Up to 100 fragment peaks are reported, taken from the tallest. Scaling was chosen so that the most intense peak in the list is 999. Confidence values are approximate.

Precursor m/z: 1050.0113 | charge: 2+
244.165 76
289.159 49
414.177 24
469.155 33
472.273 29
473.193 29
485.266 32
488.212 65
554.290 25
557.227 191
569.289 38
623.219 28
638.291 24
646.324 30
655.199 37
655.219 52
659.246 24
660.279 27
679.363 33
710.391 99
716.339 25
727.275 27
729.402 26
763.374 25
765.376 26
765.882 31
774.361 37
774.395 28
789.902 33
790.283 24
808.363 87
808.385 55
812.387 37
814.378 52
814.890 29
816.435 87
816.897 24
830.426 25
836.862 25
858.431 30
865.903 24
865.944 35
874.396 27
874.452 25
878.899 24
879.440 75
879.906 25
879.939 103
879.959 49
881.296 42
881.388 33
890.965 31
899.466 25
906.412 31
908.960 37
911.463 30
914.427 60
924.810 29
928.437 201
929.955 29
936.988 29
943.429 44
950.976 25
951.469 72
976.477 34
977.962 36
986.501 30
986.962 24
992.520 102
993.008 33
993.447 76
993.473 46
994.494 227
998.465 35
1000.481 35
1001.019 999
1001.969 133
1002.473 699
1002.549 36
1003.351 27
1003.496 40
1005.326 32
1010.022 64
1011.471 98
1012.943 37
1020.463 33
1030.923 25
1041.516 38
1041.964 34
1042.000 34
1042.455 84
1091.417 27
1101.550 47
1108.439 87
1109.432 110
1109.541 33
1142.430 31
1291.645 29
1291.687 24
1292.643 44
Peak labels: 244.165 is y2; 472.273 is y4; 554.290 is b6-H3PO4; 569.289 is y5-H2O; 646.324 is y12++; 710.391 is b7-H3PO4; 716.339 is y6; 765.376 is b15-H3PO4++; 765.882 is b15-H3PO4++ isotope; 808.363 is b7; 814.378 is b15++; 816.435 is y15++; 878.899 is b16++; 879.440 is b17-H3PO4++; 879.939 is b17-H3PO4++ isotope; 928.437 is b17++; 936.988 is y18-H3PO4++; 998.465 is y9; 1001.019 is prec-H3PO4++; 1002.473 is b9; 1101.550 is b10; 1291.645 is y12; 1292.643 is y12 isotope
Leading candidate: KGS[+79.9663]DALRPPVPQGEDEVPK
Confidence in the match: confident
PTMs: phosphorylation on S3
Monoisotopic mass: 2098.0096 Da
Precursor error: -0.7 ppm
Share of listed intensity explained: 46%
Bonds covered: 8 of 18
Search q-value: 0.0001
Measured neutral mass: 2098.008 Da
Stretches of unproven order: K1-D4, A5-R7, P11-G13, E14-D15, P18-K19

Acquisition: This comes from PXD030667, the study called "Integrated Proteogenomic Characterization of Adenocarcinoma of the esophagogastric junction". The biological source of the sample is Homo sapiens. The digesting enzyme was trypsin. The experiment used autoflex as its mass spectrometer.